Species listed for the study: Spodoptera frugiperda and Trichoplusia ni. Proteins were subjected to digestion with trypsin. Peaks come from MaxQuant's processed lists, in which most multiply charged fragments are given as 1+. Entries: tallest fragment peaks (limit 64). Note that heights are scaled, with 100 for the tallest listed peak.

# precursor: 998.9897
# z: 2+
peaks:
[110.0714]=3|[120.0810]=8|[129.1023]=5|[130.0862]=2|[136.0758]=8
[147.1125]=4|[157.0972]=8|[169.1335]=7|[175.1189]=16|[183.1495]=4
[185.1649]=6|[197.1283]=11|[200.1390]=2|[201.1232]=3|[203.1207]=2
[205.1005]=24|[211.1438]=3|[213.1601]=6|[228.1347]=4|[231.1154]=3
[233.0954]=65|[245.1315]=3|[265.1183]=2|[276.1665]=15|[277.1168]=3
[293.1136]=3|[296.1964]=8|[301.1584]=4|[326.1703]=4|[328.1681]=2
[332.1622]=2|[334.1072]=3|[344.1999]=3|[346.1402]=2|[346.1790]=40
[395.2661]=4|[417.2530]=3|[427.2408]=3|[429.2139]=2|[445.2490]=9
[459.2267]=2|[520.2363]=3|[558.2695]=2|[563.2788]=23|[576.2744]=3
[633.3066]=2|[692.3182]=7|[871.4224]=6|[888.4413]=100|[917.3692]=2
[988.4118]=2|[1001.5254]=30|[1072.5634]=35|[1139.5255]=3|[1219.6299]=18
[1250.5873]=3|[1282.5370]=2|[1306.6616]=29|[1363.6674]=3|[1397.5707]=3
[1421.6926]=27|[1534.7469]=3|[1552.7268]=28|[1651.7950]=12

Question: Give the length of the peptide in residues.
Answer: A total of 18 residues.

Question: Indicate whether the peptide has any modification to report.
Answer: No, nothing to report.

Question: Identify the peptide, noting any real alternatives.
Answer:
- TMIVMDSFALPVEGTETR (0.99)

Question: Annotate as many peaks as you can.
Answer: 888.44 is y8; 233.10 is b2; 346.18 is b3; 1072.56 is y10; 1001.53 is y9; 1306.66 is y12; 1552.73 is y14; 1421.69 is y13; 205.10 is a2; 563.28 is y5; 1219.63 is y11; 175.12 is y1; 276.17 is y2; 1651.80 is y15; 197.13 is int. PV; 445.25 is b4; 120.08 is Imm-F; 169.13 is int. PV-CO; 692.32 is y6; 185.16 is int. IV-CO; 213.16 is int. IV; 871.42 is y8-NH3; 326.17 is int. PVE; 183.15 is int. LP-CO; 245.13 is int. MI; 427.24 is b4-H2O; 344.20 is int. MIV; 211.14 is int. LP; 417.25 is a4; 231.12 is int. VM; 334.11 is int. MDS; 459.23 is int. IVMD; 203.12 is int. VM-CO; 328.17 is b3-H2O; 346.14 is int. VMD

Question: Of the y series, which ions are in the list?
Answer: y1, y2, y5, y6, y8, y9, y10, y11, y12, y13, y14 and y15.

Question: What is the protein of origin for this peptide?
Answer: COP9 signalosome complex subunit 5 (LOC118267055, A0A2H1WVA7, Spodoptera frugiperda), residues 93 to 110 (not unique: other genes encoding it, 1).